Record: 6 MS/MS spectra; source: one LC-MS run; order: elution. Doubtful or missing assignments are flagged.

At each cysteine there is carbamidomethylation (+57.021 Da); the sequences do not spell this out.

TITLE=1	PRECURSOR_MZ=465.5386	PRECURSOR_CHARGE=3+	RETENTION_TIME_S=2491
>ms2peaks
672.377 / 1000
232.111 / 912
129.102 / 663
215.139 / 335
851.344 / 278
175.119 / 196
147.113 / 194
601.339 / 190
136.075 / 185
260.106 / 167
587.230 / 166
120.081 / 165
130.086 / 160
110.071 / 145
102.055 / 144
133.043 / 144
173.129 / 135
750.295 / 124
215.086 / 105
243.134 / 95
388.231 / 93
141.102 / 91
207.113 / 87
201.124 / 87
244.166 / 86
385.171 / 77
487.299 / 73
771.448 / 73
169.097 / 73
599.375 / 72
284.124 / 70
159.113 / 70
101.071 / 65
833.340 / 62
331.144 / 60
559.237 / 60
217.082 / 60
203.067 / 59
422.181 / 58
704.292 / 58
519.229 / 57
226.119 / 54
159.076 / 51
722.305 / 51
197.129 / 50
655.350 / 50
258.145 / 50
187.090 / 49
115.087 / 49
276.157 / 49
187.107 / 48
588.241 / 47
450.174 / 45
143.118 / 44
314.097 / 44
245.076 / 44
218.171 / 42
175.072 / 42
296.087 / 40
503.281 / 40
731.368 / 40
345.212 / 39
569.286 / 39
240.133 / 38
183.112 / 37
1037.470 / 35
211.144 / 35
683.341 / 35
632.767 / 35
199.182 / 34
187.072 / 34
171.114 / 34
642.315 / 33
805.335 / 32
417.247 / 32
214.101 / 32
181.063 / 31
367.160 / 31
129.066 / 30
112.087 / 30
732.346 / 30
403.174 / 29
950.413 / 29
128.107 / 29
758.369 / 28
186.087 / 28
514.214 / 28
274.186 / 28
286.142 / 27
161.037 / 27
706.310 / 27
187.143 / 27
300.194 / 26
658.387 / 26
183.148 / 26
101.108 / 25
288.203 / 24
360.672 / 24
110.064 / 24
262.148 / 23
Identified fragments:
m/z 215.14: a2
m/z 851.34: y6
m/z 175.12: y1
m/z 136.08: immonium Y
m/z 110.07: immonium H
m/z 102.06: immonium E
m/z 133.04: immonium C(cam)
m/z 243.13: b2
m/z 833.34: y6-H2O
m/z 559.24: y4
m/z 422.18: y3
m/z 704.29: y5-H2O
m/z 519.23: y8^2+
m/z 722.31: y5
m/z 112.09: immonium R-NH3
m/z 950.41: y7
m/z 262.15: y2
Putative IDs:
#1 LEDSVT[Formyl]YHCSR (confidence 45%)
#2 LEDSVTYHCS[Formyl]R (confidence 25%)
Positional isomers that this scan does not fully resolve.
Neutral mass: 1393.594 Da

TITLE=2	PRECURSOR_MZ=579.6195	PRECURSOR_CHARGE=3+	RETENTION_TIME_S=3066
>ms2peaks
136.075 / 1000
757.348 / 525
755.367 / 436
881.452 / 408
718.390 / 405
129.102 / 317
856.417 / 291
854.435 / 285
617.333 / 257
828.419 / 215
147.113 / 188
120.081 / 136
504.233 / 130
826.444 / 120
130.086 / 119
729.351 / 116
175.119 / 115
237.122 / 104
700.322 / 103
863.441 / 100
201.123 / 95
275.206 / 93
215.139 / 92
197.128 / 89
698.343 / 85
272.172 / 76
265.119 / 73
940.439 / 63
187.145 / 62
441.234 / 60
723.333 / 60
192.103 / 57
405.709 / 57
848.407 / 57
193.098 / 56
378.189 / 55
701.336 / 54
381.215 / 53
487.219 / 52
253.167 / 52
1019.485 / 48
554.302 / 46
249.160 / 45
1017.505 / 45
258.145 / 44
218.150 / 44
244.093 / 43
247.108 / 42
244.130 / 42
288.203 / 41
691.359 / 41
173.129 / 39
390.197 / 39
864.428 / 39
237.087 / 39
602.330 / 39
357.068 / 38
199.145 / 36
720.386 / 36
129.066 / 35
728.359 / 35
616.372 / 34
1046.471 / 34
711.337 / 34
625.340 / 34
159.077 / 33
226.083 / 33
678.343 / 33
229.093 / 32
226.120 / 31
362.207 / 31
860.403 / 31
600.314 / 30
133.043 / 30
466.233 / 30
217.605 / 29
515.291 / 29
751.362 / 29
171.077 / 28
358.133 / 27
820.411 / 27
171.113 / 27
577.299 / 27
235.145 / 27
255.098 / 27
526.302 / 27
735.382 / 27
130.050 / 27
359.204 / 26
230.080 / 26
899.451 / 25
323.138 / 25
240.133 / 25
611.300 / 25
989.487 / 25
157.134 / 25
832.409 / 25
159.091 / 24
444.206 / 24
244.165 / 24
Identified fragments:
m/z 136.08: immonium Y
m/z 757.35: b7
m/z 881.45: y7
m/z 129.10: y1-H2O
m/z 856.42: b8
m/z 617.33: y5
m/z 828.42: a8
m/z 147.11: y1
m/z 504.23: y4
m/z 130.09: y1-NH3
m/z 729.35: a7
m/z 700.32: b6
m/z 863.44: y7-H2O
m/z 701.34: y6-NH3
m/z 487.22: y4-NH3
m/z 253.17: b2-NH3
m/z 1019.49: b9
m/z 258.15: y2-H2O
m/z 390.20: y3
m/z 358.13: NNE internal
Putative IDs:
#1 LRT[Formyl]EGDGVYTLNNEK (confidence 75%)
#2 [Formyl]-LRTEGDGVYTLNNEK (confidence 5%)
Positional isomers that this scan does not fully resolve.
Neutral mass: 1735.837 Da

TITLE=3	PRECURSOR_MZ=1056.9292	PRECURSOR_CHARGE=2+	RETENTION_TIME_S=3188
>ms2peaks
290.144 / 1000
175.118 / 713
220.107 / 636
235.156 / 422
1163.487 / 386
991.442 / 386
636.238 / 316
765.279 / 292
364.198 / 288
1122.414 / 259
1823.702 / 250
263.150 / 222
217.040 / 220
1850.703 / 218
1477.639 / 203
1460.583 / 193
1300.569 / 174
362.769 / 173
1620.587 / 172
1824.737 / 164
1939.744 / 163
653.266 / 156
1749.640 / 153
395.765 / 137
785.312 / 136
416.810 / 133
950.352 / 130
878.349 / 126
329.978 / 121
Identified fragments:
m/z 290.14: y2
m/z 175.12: y1
m/z 235.16: a2
m/z 1163.49: y10
m/z 991.44: y8
m/z 636.24: y5
m/z 765.28: y6
m/z 364.20: b3
m/z 1122.41: b9
m/z 1823.70: b15
m/z 263.15: b2
m/z 1850.70: y15
m/z 1477.64: b12
m/z 1460.58: y12
m/z 1300.57: y11
m/z 653.27: b5
m/z 1749.64: y14
m/z 950.35: b7
Putative IDs:
#1 [Delta:H(2)C(2)]-VHTECCHGDLLECADDR (confidence 90%)
Mass error: -1.0 ppm
Backbone bonds with an ion: 10 of 16
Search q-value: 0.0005
Neutral mass: 2111.844 Da

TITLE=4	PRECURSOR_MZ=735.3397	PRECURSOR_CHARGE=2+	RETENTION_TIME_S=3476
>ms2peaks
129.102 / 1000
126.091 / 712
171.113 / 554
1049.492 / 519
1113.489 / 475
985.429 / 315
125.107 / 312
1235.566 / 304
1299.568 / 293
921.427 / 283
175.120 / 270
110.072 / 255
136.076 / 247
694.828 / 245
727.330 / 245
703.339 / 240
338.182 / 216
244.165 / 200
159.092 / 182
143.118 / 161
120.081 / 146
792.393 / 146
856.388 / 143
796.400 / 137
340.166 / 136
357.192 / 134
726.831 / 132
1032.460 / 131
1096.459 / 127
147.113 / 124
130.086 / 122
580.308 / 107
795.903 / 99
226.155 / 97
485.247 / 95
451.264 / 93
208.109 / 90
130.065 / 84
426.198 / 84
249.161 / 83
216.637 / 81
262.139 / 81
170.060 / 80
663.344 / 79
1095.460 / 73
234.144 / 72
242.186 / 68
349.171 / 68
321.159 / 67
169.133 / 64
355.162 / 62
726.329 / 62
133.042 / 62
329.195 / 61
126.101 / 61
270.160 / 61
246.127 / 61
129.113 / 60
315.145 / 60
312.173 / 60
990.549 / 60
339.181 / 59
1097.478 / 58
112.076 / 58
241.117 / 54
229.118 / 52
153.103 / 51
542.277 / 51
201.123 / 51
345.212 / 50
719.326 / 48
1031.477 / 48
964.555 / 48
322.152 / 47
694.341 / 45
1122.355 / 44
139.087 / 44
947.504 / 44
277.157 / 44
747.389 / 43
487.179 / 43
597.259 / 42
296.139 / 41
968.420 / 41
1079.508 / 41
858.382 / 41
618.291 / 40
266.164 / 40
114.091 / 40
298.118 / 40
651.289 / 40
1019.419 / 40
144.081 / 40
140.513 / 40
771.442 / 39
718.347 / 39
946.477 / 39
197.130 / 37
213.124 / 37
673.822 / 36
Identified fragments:
m/z 171.11: b1
m/z 1049.49: y8-CH4SO
m/z 1113.49: y8
m/z 985.43: y7
m/z 1235.57: y9-CH4SO
m/z 1299.57: y9
m/z 921.43: y7-CH4SO
m/z 175.12: y1
m/z 136.08: immonium Y
m/z 703.34: parent-CH4SO^2+
m/z 338.18: y2
m/z 159.09: immonium W
m/z 143.12: a1
m/z 792.39: y6-CH4SO
m/z 856.39: y6
m/z 340.17: b2-NH3
m/z 357.19: b2
m/z 726.83: parent-NH3^2+
m/z 1096.46: y8-NH3
m/z 580.31: y4
m/z 485.25: b3
m/z 451.26: y3
m/z 663.34: y5-CH4SO
m/z 321.16: y2-NH3
m/z 726.33: parent-H2O^2+
m/z 329.20: a2
m/z 129.11: immonium R
m/z 339.18: b2-H2O
m/z 1019.42: b7
Putative IDs:
#1 [Acetyl]-KWQEEM[Oxidation]ELYR (confidence 85%)
Elemental formula: C65H96N16O21S
Mass error: -0.6 ppm
Backbone bonds with an ion: 8 of 9
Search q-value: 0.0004
Neutral mass: 1468.665 Da

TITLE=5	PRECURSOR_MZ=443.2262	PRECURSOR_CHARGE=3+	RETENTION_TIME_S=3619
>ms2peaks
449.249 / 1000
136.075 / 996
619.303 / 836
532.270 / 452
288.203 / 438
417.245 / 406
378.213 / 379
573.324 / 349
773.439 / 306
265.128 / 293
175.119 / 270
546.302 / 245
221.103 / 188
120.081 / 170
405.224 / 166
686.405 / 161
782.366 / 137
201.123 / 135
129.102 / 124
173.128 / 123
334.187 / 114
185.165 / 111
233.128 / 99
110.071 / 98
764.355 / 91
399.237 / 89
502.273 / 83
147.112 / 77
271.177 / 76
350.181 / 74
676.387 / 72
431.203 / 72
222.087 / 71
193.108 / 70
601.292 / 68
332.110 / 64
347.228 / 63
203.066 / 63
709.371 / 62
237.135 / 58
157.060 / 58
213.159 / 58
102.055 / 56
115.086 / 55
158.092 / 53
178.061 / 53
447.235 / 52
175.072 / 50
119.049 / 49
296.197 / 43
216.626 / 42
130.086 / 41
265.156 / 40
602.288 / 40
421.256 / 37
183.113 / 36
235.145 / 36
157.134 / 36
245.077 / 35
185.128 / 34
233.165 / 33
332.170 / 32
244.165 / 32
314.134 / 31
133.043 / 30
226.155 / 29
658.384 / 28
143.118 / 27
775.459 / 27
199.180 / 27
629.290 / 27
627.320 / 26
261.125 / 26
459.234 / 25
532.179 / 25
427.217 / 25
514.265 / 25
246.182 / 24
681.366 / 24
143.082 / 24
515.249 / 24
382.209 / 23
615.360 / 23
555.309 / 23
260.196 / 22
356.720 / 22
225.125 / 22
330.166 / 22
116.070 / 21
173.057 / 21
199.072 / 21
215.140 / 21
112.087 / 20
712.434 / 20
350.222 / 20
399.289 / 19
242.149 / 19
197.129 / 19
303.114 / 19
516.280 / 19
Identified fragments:
m/z 449.25: b4
m/z 136.08: immonium Y
m/z 619.30: y5
m/z 532.27: y4
m/z 288.20: y2
m/z 417.25: y3
m/z 378.21: b3
m/z 265.13: b2
m/z 175.12: y1
m/z 546.30: b5
m/z 782.37: y6
m/z 233.13: PY-CO internal
m/z 110.07: immonium H
m/z 764.36: y6-H2O
m/z 399.24: y3-H2O
m/z 271.18: y2-NH3
m/z 601.29: y5-H2O
m/z 332.11: SDE internal
m/z 203.07: SD internal
m/z 709.37: b6
m/z 237.14: a2
m/z 102.06: immonium E
m/z 158.09: y1-NH3
m/z 175.07: SD-CO internal
m/z 421.26: a4
m/z 157.13: LA-CO internal
m/z 245.08: DE internal
m/z 185.13: LA internal
m/z 261.13: PY internal
m/z 514.27: y4-H2O
m/z 681.37: a6
m/z 515.25: y4-NH3
m/z 112.09: immonium R-NH3
m/z 350.22: a3
Putative IDs:
#1 [Delta:H(2)C(2)]-THLAPYSDELR (confidence 85%)
Mass error: -0.0 ppm
Backbone bonds with an ion: 9 of 10
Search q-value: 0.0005
Neutral mass: 1326.657 Da

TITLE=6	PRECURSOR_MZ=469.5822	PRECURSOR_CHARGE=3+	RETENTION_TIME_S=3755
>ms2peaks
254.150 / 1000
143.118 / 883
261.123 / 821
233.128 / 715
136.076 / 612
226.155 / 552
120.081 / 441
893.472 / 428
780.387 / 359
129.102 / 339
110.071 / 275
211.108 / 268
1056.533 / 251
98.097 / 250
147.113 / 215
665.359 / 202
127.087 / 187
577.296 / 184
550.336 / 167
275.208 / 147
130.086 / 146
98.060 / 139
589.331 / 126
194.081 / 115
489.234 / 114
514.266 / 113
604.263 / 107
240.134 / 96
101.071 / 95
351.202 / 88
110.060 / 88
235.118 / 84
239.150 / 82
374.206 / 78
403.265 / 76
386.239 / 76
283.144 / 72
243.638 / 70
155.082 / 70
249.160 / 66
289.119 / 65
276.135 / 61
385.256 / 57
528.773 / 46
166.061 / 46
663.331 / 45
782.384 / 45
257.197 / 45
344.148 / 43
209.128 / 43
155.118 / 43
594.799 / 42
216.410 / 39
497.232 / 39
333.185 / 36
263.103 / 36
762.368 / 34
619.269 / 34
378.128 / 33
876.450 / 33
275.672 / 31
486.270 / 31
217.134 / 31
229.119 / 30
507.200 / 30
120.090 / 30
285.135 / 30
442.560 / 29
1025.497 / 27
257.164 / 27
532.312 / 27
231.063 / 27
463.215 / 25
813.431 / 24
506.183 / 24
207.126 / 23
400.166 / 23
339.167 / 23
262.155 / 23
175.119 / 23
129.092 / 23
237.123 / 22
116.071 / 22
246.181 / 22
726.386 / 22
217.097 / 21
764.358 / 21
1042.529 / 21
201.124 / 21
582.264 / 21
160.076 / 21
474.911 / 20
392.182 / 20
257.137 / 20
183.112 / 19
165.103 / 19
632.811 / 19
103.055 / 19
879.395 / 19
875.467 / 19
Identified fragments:
m/z 254.15: b2
m/z 261.12: PY internal
m/z 233.13: PY-CO internal
m/z 136.08: immonium Y
m/z 226.16: a2
m/z 120.08: immonium F
m/z 893.47: y7
m/z 780.39: y6
m/z 129.10: y1-H2O
m/z 1056.53: y8
m/z 98.10: a1
m/z 147.11: y1
m/z 665.36: y5
m/z 577.30: y9^2+
m/z 550.34: y4
m/z 275.21: y2
m/z 130.09: y1-NH3
m/z 489.23: PYLD internal
m/z 514.27: b4
m/z 604.26: PYLDD internal
m/z 101.07: immonium Q
m/z 351.20: b3
m/z 374.21: PYL internal
m/z 403.27: y3
m/z 386.24: y3-NH3
m/z 276.14: FQ internal
m/z 385.26: y3-H2O
m/z 528.77: y8^2+
m/z 257.20: y2-H2O
m/z 333.19: y5^2+
m/z 263.10: DF internal
m/z 378.13: DDF internal
m/z 876.45: y7-NH3
m/z 275.67: y4^2+
m/z 486.27: a4
m/z 229.12: LD internal
m/z 231.06: DD internal
m/z 237.12: b2-NH3
m/z 201.12: LD-CO internal
m/z 392.18: YLD internal
m/z 632.81: y10-NH3^2+
m/z 875.47: y7-H2O
Putative IDs:
#1 [Delta:H(2)C(2)]-VQPYLDDFQKK (confidence 85%)
Mass error: +0.4 ppm
Backbone bonds with an ion: 9 of 10
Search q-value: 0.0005
Neutral mass: 1405.725 Da

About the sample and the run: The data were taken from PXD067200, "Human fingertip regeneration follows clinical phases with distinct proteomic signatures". Source organism: Homo sapiens. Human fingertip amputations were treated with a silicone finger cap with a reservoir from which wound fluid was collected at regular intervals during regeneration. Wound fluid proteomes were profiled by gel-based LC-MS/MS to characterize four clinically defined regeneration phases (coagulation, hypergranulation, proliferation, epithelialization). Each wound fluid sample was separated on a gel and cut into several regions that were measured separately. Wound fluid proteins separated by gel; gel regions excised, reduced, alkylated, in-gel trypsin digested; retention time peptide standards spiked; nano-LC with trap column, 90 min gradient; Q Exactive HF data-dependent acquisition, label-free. Recorded for this sample: material: wound fluid; clinical group: fingertip amputation wound; treatment: silicone finger cap. The sample was digested using trypsin. Instrument = Q Exactive HF.